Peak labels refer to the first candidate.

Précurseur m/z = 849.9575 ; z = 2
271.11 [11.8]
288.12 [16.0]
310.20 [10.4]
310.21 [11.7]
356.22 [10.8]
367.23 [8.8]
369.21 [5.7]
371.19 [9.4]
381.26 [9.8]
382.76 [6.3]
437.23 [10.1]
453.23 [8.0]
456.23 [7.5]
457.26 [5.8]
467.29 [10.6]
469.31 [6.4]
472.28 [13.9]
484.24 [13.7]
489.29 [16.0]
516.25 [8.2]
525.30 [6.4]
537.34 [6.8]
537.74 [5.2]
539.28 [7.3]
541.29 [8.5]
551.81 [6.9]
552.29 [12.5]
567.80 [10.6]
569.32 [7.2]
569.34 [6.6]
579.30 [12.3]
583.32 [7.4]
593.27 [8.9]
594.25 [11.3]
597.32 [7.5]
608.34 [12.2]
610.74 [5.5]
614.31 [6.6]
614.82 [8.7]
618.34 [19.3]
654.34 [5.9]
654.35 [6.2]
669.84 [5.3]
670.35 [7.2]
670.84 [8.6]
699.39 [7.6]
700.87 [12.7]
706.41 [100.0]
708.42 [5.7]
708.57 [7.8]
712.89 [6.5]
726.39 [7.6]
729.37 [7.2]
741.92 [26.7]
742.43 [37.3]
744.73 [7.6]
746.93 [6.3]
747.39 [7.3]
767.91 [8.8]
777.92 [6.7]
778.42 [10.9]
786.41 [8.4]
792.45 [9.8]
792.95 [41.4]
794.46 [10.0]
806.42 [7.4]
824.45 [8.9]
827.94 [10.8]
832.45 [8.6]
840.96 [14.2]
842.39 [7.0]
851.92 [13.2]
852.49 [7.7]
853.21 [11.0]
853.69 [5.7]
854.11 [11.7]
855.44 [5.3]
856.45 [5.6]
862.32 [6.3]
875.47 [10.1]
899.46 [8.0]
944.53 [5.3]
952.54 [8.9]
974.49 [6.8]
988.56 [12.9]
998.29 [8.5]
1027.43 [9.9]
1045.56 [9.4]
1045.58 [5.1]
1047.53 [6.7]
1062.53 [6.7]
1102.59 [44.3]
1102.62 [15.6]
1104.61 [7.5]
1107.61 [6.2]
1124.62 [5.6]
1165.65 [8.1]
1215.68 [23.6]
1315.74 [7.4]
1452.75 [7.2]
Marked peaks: 288.12 is b3, 310.21 is int. PVL, 367.23 is int. PVLG, 369.21 is int. TAPV, 371.19 is int. EQI, 472.28 is y4-NH3, 484.24 is b5, 489.29 is y4, 541.29 is b11++, 551.81 is y10++, 569.32 is a6, 579.30 is b6-H2O, 597.32 is b6, 608.34 is y11++, 618.34 is y5, 654.35 is b7, 669.84 is b13++, 670.35 is b13++ M+1, 706.41 is y13++, 726.39 is b14++, 729.37 is y6-H2O, 741.92 is y14++, 742.43 is y14++ M+1, 747.39 is y6, 767.91 is b15-H2O++, 792.45 is y15++, 824.45 is b9, 840.96 is precursor-H2O++, 875.47 is y7, 952.54 is b10, 988.56 is y8, 1045.58 is y9, 1102.62 is y10, 1215.68 is y11
Assignment: DTAPVLGGLKEEQITK
Probability correct: 99%
Elemental formula: C74H127N19O26; Monoisotopic mass: 1697.9200 Da; Explained intensity: 45%; Observed mass: 1697.900 Da

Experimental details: Sample details: organism: Macaca fascicularis; material: sperm. Digestion: trypsin. Spectrometer: timsTOF Pro.